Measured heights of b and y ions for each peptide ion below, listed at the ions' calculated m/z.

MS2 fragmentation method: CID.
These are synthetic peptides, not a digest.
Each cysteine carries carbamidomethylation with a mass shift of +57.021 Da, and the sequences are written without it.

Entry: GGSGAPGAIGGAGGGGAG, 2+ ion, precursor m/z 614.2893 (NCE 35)
* ion at 204.098, 2 y3
* ion at 261.119, 3 y4
* ion at 318.141, 2 y5
* ion at 330.141, 2 b5
* ion at 375.162, 16 y6
* ion at 427.194, 2 b6
* ion at 446.199, 5 y7
* ion at 484.215, 6 b7
* ion at 503.221, 20 y8
* ion at 555.252, 31 b8
* ion at 560.242, 100 y9
* ion at 668.336, 65 b9
* ion at 673.326, 56 y10
* ion at 725.358, 18 b10
* ion at 744.363, 6 y11
* ion at 782.379, 5 b11
* ion at 801.385, 6 y12
* ion at 853.416, 22 b12
* ion at 898.438, 11 y13
* ion at 910.438, 7 b13
* ion at 967.459, 25 b14
* ion at 969.475, 5 y14
* ion at 1024.481, 7 b15
* ion at 1081.502, 9 b16

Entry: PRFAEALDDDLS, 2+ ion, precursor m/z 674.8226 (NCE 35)
* ion at 219.134, 3 y2
* ion at 254.161, 3 b2
* ion at 393.219, 1 b7^2
* ion at 401.230, 2 b3
* ion at 449.188, 1 y4
* ion at 450.732, 8 b8^2
* ion at 472.267, 7 b4
* ion at 508.246, 10 b9^2
* ion at 564.215, 5 y5
* ion at 565.759, 100 b10^2
* ion at 601.309, 22 b5
* ion at 622.301, 61 b11^2
* ion at 748.336, 3 y7
* ion at 785.430, 33 b7
* ion at 877.379, 3 y8
* ion at 900.457, 16 b8
* ion at 1015.484, 10 b9
* ion at 1095.484, 2 y10
* ion at 1130.511, 39 b10
* ion at 1243.595, 1 b11

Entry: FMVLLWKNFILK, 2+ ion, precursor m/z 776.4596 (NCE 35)
* ion at 260.197, 8 y2
* ion at 279.116, 17 b2
* ion at 373.281, 8 y3
* ion at 378.185, 17 b3
* ion at 491.269, 12 b4
* ion at 516.789, 8 b8^2
* ion at 520.349, 8 y4
* ion at 531.329, 12 y8^2
* ion at 587.871, 29 y9^2
* ion at 604.353, 21 b5
* ion at 634.392, 25 y5
* ion at 637.405, 17 y10^2
* ion at 646.865, 8 b10^2
* ion at 702.925, 21 y11^2
* ion at 762.487, 100 y6
* ion at 790.432, 12 b6
* ion at 948.567, 83 y7
* ion at 1032.570, 8 b8
* ion at 1061.651, 46 y8
* ion at 1174.735, 21 y9
* ion at 1179.638, 12 b9
* ion at 1273.803, 8 y10
* ion at 1292.722, 17 b10
* ion at 1405.807, 12 b11

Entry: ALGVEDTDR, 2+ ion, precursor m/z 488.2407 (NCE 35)
* ion at 175.119, 1 y1
* ion at 185.128, 21 b2
* ion at 242.150, 13 b3
* ion at 341.218, 29 b4
* ion at 391.194, 4 y3
* ion at 396.180, 8 y7^2
* ion at 452.722, 9 y8^2
* ion at 470.261, 9 b5
* ion at 506.221, 14 y4
* ion at 585.288, 3 b6
* ion at 635.263, 78 y5
* ion at 734.332, 9 y6
* ion at 791.353, 100 y7
* ion at 801.362, 1 b8

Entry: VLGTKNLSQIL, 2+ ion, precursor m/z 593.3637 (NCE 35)
* ion at 213.160, 6 b2
* ion at 245.186, 16 y2
* ion at 270.181, 2 b3
* ion at 371.229, 4 b4
* ion at 373.245, 3 y3
* ion at 458.777, 5 y8^2
* ion at 460.277, 10 y4
* ion at 471.274, 63 b9^2
* ion at 487.287, 5 y9^2
* ion at 499.324, 6 b5
* ion at 527.816, 100 b10^2
* ion at 543.830, 6 y10^2
* ion at 573.361, 2 y5
* ion at 613.367, 3 b6
* ion at 687.404, 3 y6
* ion at 726.451, 22 b7
* ion at 813.483, 10 b8
* ion at 815.499, 6 y7
* ion at 916.546, 2 y8
* ion at 941.541, 78 b9
* ion at 973.568, 33 y9
* ion at 1054.625, 5 b10

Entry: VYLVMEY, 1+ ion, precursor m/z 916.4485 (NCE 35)
* ion at 263.139, 2 b2
* ion at 311.124, 2 y2
* ion at 376.223, 22 b3
* ion at 442.164, 9 y3
* ion at 475.292, 22 b4
* ion at 541.233, 9 y4
* ion at 606.332, 34 b5
* ion at 654.317, 8 y5
* ion at 735.375, 100 b6

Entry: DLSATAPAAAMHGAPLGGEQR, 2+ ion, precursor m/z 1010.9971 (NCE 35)
* ion at 303.178, 4 y2
* ion at 488.235, 2 b5
* ion at 489.242, 3 y4
* ion at 511.262, 1 y10^2
* ion at 546.263, 7 y5
* ion at 559.272, 5 b6
* ion at 612.301, 2 y12^2
* ion at 647.820, 3 y13^2
* ion at 659.347, 1 y6
* ion at 683.338, 1 y14^2
* ion at 731.865, 69 y15^2
* ion at 738.369, 2 b16^2
* ion at 756.400, 75 y7
* ion at 767.383, 23 y16^2
* ion at 798.399, 2 b9
* ion at 817.907, 17 y17^2
* ion at 827.437, 15 y8
* ion at 853.426, 12 y18^2
* ion at 869.436, 4 b10
* ion at 884.458, 66 y9
* ion at 896.942, 22 y19^2
* ion at 953.484, 54 y20^2
* ion at 1000.477, 2 b11
* ion at 1021.517, 44 y10
* ion at 1137.536, 26 b12
* ion at 1152.558, 31 y11
* ion at 1194.557, 10 b13
* ion at 1223.595, 29 y12
* ion at 1265.594, 46 b14
* ion at 1294.632, 16 y13
* ion at 1365.669, 6 y14
* ion at 1462.722, 100 y15
* ion at 1475.731, 6 b16
* ion at 1532.753, 2 b17
* ion at 1533.759, 14 y16
* ion at 1634.807, 4 y17
* ion at 1718.817, 7 b19
* ion at 1846.875, 3 b20

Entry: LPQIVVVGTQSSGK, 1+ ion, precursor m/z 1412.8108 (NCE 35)
* ion at 452.287, 4 b4
* ion at 506.257, 9 y5
* ion at 551.355, 22 b5
* ion at 607.305, 11 y6
* ion at 650.424, 40 b6
* ion at 664.326, 100 y7
* ion at 749.492, 50 b7
* ion at 763.394, 85 y8
* ion at 806.513, 13 b8
* ion at 862.463, 66 y9
* ion at 907.561, 7 b9
* ion at 961.531, 38 y10
* ion at 1035.620, 14 b10
* ion at 1074.615, 40 y11
* ion at 1122.652, 11 b11
* ion at 1202.674, 30 y12
* ion at 1209.684, 6 b12
* ion at 1266.705, 9 b13
* ion at 1299.727, 21 y13

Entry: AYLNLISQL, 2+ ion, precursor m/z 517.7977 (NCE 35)
* ion at 260.160, 4 y2
* ion at 347.193, 73 y3
* ion at 348.192, 11 b3
* ion at 460.277, 28 y4
* ion at 462.235, 2 b4
* ion at 573.361, 5 y5
* ion at 575.319, 23 b5
* ion at 687.404, 4 y6
* ion at 688.403, 100 b6
* ion at 775.435, 5 b7
* ion at 800.488, 1 y7
* ion at 903.493, 15 b8

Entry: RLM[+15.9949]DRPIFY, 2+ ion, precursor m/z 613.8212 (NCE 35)
* ion at 329.150, 9 y2
* ion at 523.284, 18 b8^2
* ion at 532.255, 100 b4
* ion at 539.286, 9 y4
* ion at 695.388, 82 y5

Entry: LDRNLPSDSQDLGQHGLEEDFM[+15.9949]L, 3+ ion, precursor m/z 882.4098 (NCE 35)
* ion at 279.137, 7 y2
* ion at 385.219, 1 b3
* ion at 426.206, 8 y3
* ion at 499.262, 3 b4
* ion at 499.749, 2 b9^2
* ion at 541.233, 5 y4
* ion at 553.745, 1 y9^2
* ion at 563.778, 1 b10^2
* ion at 612.346, 13 b5
* ion at 617.774, 3 y10^2
* ion at 621.291, 7 b11^2
* ion at 646.285, 3 y11^2
* ion at 670.275, 6 y5
* ion at 677.833, 6 b12^2
* ion at 702.827, 6 y12^2
* ion at 706.344, 2 b13^2
* ion at 760.340, 10 y13^2
* ion at 770.374, 5 b14^2
* ion at 796.431, 7 b7
* ion at 799.318, 8 y6
* ion at 824.370, 8 y14^2
* ion at 838.903, 100 b15^2
* ion at 867.886, 16 y15^2
* ion at 911.458, 8 b8
* ion at 912.402, 4 y7
* ion at 923.956, 31 b17^2
* ion at 925.399, 5 y16^2
* ion at 968.915, 1 y17^2
* ion at 969.423, 3 y8
* ion at 988.477, 49 b18^2
* ion at 998.490, 3 b9
* ion at 1017.441, 18 y18^2
* ion at 1052.998, 48 b19^2
* ion at 1073.984, 2 y19^2
* ion at 1106.482, 3 y9
* ion at 1110.512, 56 b20^2
* ion at 1126.549, 4 b10
* ion at 1184.046, 97 b21^2
* ion at 1209.056, 4 y21^2
* ion at 1234.541, 2 y10
* ion at 1241.576, 4 b11
* ion at 1257.564, 20 b22^2
* ion at 1266.569, 3 y22^2
* ion at 1291.562, 6 y11
* ion at 1354.660, 3 b12
* ion at 1404.646, 2 y12
* ion at 1411.681, 1 b13

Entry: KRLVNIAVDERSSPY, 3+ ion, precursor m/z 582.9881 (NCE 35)
* ion at 182.081, 3 y1
* ion at 279.134, 35 y2
* ion at 362.745, 9 b6^2
* ion at 366.166, 3 y3
* ion at 398.287, 28 b3
* ion at 447.798, 18 b8^2
* ion at 476.722, 6 y8^2
* ion at 497.356, 5 b4
* ion at 505.311, 22 b9^2
* ion at 512.241, 11 y9^2
* ion at 568.783, 8 y10^2
* ion at 569.833, 3 b10^2
* ion at 609.299, 3 y5
* ion at 611.399, 5 b5
* ion at 625.804, 2 y11^2
* ion at 647.883, 11 b11^2
* ion at 691.399, 9 b12^2
* ion at 724.483, 8 b6
* ion at 734.915, 100 b13^2
* ion at 738.342, 15 y6
* ion at 783.442, 43 b14^2
* ion at 795.520, 11 b7
* ion at 853.369, 46 y7
* ion at 952.437, 38 y8
* ion at 1009.615, 3 b9
* ion at 1023.474, 9 y9

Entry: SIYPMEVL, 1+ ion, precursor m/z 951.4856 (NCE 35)
* ion at 360.213, 2 y3
* ion at 461.239, 1 b4
* ion at 588.306, 100 y5
* ion at 592.280, 5 b5
* ion at 721.323, 28 b6
* ion at 751.370, 50 y6
* ion at 820.391, 85 b7